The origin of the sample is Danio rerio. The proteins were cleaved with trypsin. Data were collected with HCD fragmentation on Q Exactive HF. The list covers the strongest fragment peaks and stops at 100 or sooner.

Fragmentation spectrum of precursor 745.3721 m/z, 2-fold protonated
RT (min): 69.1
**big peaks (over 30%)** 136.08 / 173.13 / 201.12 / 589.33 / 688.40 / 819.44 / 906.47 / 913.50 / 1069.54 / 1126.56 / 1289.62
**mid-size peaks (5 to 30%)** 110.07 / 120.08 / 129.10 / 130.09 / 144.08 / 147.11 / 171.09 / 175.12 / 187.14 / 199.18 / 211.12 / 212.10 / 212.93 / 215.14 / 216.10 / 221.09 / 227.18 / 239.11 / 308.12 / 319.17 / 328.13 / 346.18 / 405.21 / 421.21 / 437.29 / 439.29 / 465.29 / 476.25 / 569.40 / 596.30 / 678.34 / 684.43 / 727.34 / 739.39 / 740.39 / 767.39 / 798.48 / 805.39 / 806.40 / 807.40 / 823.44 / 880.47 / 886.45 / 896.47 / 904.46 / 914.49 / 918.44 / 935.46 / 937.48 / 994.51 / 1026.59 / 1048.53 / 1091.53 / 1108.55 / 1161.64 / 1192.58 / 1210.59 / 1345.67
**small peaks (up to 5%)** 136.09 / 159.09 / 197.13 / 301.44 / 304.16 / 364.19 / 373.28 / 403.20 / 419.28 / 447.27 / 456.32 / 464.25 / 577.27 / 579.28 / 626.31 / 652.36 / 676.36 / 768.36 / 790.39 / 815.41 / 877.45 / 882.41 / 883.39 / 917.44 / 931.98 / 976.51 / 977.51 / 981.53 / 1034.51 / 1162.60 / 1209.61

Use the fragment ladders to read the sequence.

A precursor at m/z 745.3721 with charge 2+ means a neutral mass of 1488.730 Da.

The y ions, taken from the C-terminus, build up from water plus a proton (19.018):
y1 175.12: +156.10 = R
y2 304.16: +129.04 = E
y3 405.21: +101.05 = T
y4 476.25: +71.04 = A
y5 589.33: +113.08 = L/I
y6 688.40: +99.07 = V
y7 819.44: +131.04 = M
y8 906.47: +87.03 = S
y9 1069.54: +163.07 = Y
y10 1126.56: +57.02 = G
y11 1289.62: +163.06 = Y
Step from the final y ion to the whole peptide (MH+): 200.12 = perhaps L/I + S, or T + V (order unknown)

b series, N-terminal end first, starting from the mass of a proton (1.007):
b2 201.12: +200.11 = perhaps L/I + S, or T + V (order unknown)
b3 364.19: +163.07 = Y
b4 421.21: +57.02 = G

What the steps support is <gap 200.11>YGYSMVLATER; they leave the rest open. L = Leu or Ile.

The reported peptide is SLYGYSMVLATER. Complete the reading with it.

SL weighs 200.116, for the gap of 200.11.
The peptide's calculated mass is 1488.728 Da.

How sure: very strong
Peak labels: 136.08 immonium Y, 173.13 a2, 175.12 y1, 201.12 b2, 221.09 int(YG), 304.16 y2, 308.12 int(GYS), 346.18 b3-H2O, 364.19 b3, 403.20 b4-H2O, 405.21 y3, 421.21 b4, 476.25 y4, 589.33 y5, 688.40 y6, 819.44 y7, 906.47 y8, 1069.54 y9, 1108.55 y10-H2O, 1126.56 y10, 1289.62 y11